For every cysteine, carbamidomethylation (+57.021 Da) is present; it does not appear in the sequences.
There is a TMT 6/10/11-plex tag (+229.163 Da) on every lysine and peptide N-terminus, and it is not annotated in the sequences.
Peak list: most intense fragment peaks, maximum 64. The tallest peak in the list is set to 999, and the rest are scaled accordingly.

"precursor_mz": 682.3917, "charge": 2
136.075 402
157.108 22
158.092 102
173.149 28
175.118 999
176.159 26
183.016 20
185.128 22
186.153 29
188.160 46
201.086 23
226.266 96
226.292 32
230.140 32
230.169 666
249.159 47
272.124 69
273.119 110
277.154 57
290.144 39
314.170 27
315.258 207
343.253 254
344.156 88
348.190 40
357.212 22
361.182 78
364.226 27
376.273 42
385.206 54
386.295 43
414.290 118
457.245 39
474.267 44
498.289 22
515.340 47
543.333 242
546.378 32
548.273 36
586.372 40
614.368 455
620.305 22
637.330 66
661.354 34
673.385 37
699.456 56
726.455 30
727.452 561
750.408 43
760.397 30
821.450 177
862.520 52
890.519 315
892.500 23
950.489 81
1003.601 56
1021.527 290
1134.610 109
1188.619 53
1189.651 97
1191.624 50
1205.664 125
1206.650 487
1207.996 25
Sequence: LAEALYIADR
Posterior probability: 99%
Modifications: only the fixed ones; Calculated mass: 1362.7710 Da; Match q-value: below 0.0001; Protein's organism: Homo sapiens
Peak assignments:
| m/z | ion |
|---|---|
| 136.08 | Y immonium |
| 157.11 | y1-18 |
| 158.09 | y1-17 |
| 175.12 | y1 |
| 185.13 | internal AL |
| 201.09 | internal AE |
| 230.17 | whole tag |
| 249.16 | internal LY-28 |
| 272.12 | internal AEA |
| 273.12 | y2-17 |
| 277.15 | internal LY |
| 290.14 | y2 |
| 314.17 | internal EAL |
| 315.26 | a1 |
| 343.25 | b1 |
| 344.16 | y3-17 |
| 348.19 | internal ALY |
| 361.18 | y3 |
| 385.21 | internal AEAL |
| 386.30 | a2 |
| 414.29 | b2 |
| 457.25 | y4-17 |
| 474.27 | y4 |
| 515.34 | a3 |
| 543.33 | b3 |
| 586.37 | a4 |
| 614.37 | b4 |
| 620.31 | y5-17 |
| 637.33 | y5 |
| 673.39 | precursor-18^2+ |
| 699.46 | a5 |
| 727.45 | b5 |
| 750.41 | y6 |
| 821.45 | y7 |
| 862.52 | a6 |
| 890.52 | b6 |
| 950.49 | y8 |
| 1003.60 | b7 |
| 1021.53 | y9 |
| 1189.65 | b9 |

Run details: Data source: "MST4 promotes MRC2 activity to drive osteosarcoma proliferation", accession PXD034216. The biological material was derived from Homo sapiens. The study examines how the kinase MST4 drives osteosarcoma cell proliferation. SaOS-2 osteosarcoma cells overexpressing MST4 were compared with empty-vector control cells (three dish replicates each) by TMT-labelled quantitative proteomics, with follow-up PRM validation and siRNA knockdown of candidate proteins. Recorded for this sample: strain: SaOS-2; material: osteosarcoma cells; tmt mix: MST4 overexpression and empty vector control, three replicates each. Proteins were cut into peptides with trypsin. Spectra were acquired by HCD fragmentation; the instrument was Orbitrap Fusion.